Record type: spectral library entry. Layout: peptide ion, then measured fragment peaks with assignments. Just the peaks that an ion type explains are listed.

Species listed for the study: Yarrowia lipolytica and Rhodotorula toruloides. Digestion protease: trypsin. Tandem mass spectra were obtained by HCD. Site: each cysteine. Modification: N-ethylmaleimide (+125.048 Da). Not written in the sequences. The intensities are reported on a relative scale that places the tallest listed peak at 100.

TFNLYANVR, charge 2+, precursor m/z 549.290
120.080 16 imm. F,
136.075 7 imm. Y,
175.119 10 y1,
200.138 5 internal-NL-CO,
221.128 79 a2,
228.133 6 internal-NL,
249.123 29 b2,
363.165 20 b3,
388.230 8 y3,
459.267 28 y4,
476.250 5 b4,
622.331 57 y5,
735.417 28 y6,
832.427 9 y7-NH3,
849.456 100 y7
ID confidence: firm, 99%